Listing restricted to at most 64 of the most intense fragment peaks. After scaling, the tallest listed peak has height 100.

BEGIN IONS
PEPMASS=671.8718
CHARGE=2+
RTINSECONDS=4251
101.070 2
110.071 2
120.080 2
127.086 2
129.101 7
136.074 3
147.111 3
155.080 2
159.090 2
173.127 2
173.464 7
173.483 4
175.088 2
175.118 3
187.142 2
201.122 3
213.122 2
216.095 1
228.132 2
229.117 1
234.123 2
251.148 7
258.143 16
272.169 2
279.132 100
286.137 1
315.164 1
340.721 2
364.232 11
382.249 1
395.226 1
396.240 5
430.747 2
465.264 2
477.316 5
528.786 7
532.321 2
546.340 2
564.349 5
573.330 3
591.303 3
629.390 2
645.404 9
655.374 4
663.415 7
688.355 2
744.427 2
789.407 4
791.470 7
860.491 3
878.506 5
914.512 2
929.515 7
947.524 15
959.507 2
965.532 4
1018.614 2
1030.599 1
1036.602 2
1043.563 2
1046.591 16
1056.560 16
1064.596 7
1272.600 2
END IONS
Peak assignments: [(279.132, "y2"), (251.148, "b2"), (364.232, "b3"), (477.316, "b4"), (564.349, "b5"), (663.415, "b6"), (791.470, "b7"), (396.240, "b7++"), (878.506, "b8"), (965.532, "b9"), (1064.596, "b10"), (546.340, "b5-H2O"), (645.404, "b6-H2O"), (860.491, "b8-H2O"), (430.747, "b8-H2O++"), (947.524, "b9-H2O"), (1046.591, "b10-H2O"), (1036.602, "a10"), (173.127, "internal LS-CO"), (201.122, "internal LS"), (216.095, "internal QS"), (228.132, "internal VQ"), (315.164, "internal SVQ"), (101.070, "immonium Q"), (110.071, "immonium H"), (136.074, "immonium Y")]
Plausible peptides:
1. IHLLSVQSSVPY | 99%
Mods: none
Chemical formula: C62H99N15O18
Theoretical neutral mass: 1341.7293 Da
Precursor error: -0.2 ppm
Intensity explained: 64%
Source protein: Fibrinogen gamma chain-like protein (ROHU_029658, A0A498LEH5)
Organism: Labeo rohita

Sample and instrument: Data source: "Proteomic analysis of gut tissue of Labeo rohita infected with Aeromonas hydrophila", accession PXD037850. Taxon: Labeo rohita. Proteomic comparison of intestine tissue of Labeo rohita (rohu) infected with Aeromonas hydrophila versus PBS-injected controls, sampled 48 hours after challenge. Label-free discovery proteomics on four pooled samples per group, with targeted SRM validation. Experimental condition: material: intestine tissue; treatment: vehicle (PBS injection); time: 48 hours post infection. For digestion, trypsin was used. Acquisition details: instrument Orbitrap Fusion, fragmentation HCD.